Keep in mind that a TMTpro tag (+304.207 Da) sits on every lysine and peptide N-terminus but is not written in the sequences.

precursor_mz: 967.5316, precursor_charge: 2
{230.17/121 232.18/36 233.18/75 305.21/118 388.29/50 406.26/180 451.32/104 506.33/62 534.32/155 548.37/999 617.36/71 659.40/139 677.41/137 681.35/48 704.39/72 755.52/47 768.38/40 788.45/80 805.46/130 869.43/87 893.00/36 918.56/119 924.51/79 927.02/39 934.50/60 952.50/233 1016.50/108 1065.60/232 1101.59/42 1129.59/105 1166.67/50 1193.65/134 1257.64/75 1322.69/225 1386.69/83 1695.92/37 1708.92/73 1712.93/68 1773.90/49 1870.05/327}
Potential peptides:
* TQM(ox)STFIQEPK: 0.99
Formula: C73[13C]14H142N16[15N]4O26S; Monoisotopic mass: 1933.0476 Da; Error: +0.5 ppm; Bond coverage: 10 of 10; Protein match: Titin (Ttn, A2ASS6); Organism: Mus musculus; Measured neutral mass: 1933.049 Da
Peak annotations: y1 = 451.32 | y2 = 548.37 | y3 = 677.41 | y5 = 918.56 | y7 = 1166.67 | b1 = 406.26 | b2 = 534.32 | b3 = 681.35 | b4 = 768.38 | b5 = 869.43 | b6 = 1016.50 | b7 = 1129.59 | b8 = 1257.64 | b9 = 1386.69 | y3-H2O = 659.40 | y4-NH3 = 788.45 | b3-CH4SO = 617.36 | b4-CH4SO = 704.39 | b6-CH4SO = 952.50 | b8-CH4SO = 1193.65 | b9-CH4SO = 1322.69 | a2 = 506.33 | a7 = 1101.59 | tag ion = 305.21

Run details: Sample origin: Mus musculus. Recorded for this sample: strain: C57BL/6J; genotype: wild type; mixed in run: ages 6, 15, 24 and 30 months. Cleaved with trypsin. Analysis was carried out on Orbitrap Fusion Lumos.